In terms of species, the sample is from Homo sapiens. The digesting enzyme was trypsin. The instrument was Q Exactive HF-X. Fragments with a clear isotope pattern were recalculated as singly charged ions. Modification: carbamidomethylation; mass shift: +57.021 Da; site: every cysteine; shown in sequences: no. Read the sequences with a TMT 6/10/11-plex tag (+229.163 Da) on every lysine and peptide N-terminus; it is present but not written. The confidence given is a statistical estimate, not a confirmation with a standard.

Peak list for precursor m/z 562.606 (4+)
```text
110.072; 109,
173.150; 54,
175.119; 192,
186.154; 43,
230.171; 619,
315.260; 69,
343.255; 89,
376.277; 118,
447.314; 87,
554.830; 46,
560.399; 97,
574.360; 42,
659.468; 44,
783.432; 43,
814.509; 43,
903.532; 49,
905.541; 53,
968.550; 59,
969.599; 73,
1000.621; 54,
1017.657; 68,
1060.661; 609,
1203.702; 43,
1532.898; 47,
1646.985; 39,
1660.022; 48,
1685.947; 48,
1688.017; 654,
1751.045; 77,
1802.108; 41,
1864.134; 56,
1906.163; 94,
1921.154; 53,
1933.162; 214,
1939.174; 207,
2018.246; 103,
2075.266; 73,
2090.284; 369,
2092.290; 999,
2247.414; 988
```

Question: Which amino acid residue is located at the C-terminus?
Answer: K = lysine.

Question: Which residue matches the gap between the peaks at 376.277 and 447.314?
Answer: The match is alanine (A): gap 71.037, residue mass 71.037.

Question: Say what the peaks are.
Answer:
376.28 y1 +K
447.31 y2 +A
560.40 y3 +L
659.47 y4 +V
343.26 b1 +I
1000.62 b5
1688.02 b9
315.26 a1
1660.02 a9
2247.41 precursor
230.17 cleaved tag

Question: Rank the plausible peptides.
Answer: IGNKEACKVLAK
Assignment confidence: high